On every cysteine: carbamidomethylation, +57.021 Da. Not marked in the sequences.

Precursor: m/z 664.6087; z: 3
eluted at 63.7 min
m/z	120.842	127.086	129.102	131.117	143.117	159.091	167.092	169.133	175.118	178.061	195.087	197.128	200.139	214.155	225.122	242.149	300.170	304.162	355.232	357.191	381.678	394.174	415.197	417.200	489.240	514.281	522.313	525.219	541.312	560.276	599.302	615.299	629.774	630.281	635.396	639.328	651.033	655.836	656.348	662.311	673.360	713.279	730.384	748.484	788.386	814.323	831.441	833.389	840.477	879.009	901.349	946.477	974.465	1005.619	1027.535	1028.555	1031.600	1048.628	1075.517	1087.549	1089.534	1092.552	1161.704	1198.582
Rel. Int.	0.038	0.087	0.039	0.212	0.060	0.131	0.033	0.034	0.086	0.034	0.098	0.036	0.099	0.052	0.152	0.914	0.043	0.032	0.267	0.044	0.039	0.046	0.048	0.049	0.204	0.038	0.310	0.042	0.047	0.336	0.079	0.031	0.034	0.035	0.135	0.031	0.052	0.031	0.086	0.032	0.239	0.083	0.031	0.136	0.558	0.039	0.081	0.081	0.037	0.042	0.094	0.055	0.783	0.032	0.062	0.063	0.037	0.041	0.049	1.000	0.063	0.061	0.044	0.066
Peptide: GLWMDCVTQSTGMMSCK 90%
Molecular formula: C80H130N22O27S5
Intensity explained: 7%
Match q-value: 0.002
Source protein: Claudin-7 (CLDN7, O95471)
Location: 49-65
Organism: Homo sapiens
Neutral mass: 1990.804 Da
Ion assignments:
* 129.102 = y1-H2O
* 143.117 = a2
* 159.091 = imm(W)
* 357.191 = b3
* 394.174 = y3
* 525.219 = y4
* 713.279 = y6
* 814.323 = y7
* 901.349 = y8
Probable co-eluting peptide: LQLWDIAGQER, charge 2, m/z 664.85; its peaks: y1 175.118, b2 242.149, y2 304.162, b3 355.232, y4 489.240, b4 541.312, y5 560.276, y6 673.360, y7 788.386, y8 974.465, y9 1087.549

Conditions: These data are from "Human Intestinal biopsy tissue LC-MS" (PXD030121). The sample derives from Homo sapiens. Conditions of this sample: material: colon biopsy tissue; clinical group: severe ulcerative colitis; treatment: none (no infliximab history). The enzyme used for digestion was trypsin. Which instrument and fragmentation? Orbitrap Exploris 480 and HCD.